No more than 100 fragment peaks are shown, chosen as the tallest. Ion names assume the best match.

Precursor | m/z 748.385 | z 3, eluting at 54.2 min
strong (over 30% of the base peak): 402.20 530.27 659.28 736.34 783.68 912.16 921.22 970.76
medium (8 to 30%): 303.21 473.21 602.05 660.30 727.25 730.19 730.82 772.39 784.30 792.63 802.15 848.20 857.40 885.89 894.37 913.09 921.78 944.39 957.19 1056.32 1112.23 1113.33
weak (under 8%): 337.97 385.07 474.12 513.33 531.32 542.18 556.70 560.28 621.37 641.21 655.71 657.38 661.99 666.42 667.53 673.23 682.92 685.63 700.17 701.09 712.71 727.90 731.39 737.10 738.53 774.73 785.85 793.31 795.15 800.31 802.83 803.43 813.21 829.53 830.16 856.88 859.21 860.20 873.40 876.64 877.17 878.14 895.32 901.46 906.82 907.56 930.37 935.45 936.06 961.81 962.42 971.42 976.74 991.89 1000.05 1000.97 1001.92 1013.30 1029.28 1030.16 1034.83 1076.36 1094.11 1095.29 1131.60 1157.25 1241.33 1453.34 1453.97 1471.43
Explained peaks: 303.21 -> y2+, 402.20 -> y3+, 473.21 -> y4+, 474.12 -> y4+ isotope, 530.27 -> y5+, 531.32 -> y5+ isotope, 659.28 -> y6+, 660.30 -> y6+ isotope, 666.42 -> y12++, 700.17 -> b6+, 727.25 -> b13-H2O++, 736.34 -> b13++, 772.39 -> y7+, 783.68 -> b14-H2O++, 792.63 -> b14++, 857.40 -> b15++, 873.40 -> y8+, 885.89 -> b16++, 894.37 -> b8-H2O+, 895.32 -> b8-H2O+ isotope, 921.22 -> b17++, 944.39 -> y17++, 970.76 -> b18++, 1000.97 -> y18++, 1131.60 -> y10+
Ranked matches:
1) EILNDDLVTVEETLEGAVQR, probability 99%
Modified residues: none | Theoretical neutral mass: 2242.1329 Da | Intensity explained: 56% | Backbone bonds with an ion: 12 of 19 | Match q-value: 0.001 | Protein: Succinate--CoA ligase [ADP-forming] subunit beta (sucC, Q9HPP1) | Species: Halobacterium salinarum | Precursor neutral mass: 2242.133 Da

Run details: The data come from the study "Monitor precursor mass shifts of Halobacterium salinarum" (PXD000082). Organisms in this study: Halobacterium salinarum and Homo sapiens. The study monitors systematic precursor mass shifts in high-resolution LC-MS/MS proteomics data, using tryptic digests of Halobacterium salinarum NRC-1 lysates, including a gas vesicle-depleted lysate, and human lung adenocarcinoma cell line lysates. This run is a gas vesicle-depleted lysate of H. salinarum NRC-1. Experimental condition: strain: NRC-1; material: gas vesicle-depleted cell lysate; medium: complex Halobacterium medium with trace metals (CM+). The proteins underwent trypsin digestion. Fragment spectra were generated by CID and measured on LTQ Orbitrap. Fragment masses are of low resolution, good to about 0.5 m/z.